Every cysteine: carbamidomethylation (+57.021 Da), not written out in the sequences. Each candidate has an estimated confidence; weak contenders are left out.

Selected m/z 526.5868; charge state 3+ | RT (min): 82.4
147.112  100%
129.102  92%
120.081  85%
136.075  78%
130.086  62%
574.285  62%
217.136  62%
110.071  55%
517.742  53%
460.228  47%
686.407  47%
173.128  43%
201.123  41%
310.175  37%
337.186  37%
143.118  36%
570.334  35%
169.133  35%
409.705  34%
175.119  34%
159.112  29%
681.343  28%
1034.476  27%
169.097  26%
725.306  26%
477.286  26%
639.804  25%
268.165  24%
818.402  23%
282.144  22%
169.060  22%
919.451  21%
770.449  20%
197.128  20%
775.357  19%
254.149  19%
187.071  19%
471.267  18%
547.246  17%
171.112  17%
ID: EGLMLDTHEELYK
P(correct): 99%
Modifications: none
Chemical formula: C69H108N16O24S
Explained intensity: 56%
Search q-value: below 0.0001
From protein: Cytoplasmic dynein 1 heavy chain 1 (DYNC1H1, A0A671V6I0)
Protein positions: 3036-3048
Neutral mass: 1576.739 Da
Peaks accounted for:
| m/z | ion |
|---|---|
| 147.112 | y1 |
| 310.175 | y2 |
| 681.343 | y5 |
| 818.402 | y6 |
| 409.705 | y6++ |
| 919.451 | y7 |
| 460.228 | y7++ |
| 1034.476 | y8 |
| 517.742 | y8++ |
| 574.285 | y9++ |
| 639.804 | y10++ |
| 187.071 | b2 |
| 129.102 | y1-H2O |
| 130.086 | y1-NH3 |
| 169.060 | b2-H2O |
| 282.144 | b3-H2O |
| 143.118 | internal GL-CO |
| 171.112 | internal GL |
| 110.071 | imm. H |
| 136.075 | imm. Y |

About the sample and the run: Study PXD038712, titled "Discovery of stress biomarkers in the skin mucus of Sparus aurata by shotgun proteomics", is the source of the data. Sample: Sparus aurata. Experimental condition: material: skin mucus; treatment: hypoxia. The digest was prepared with trypsin. Spectrometer: Q Exactive.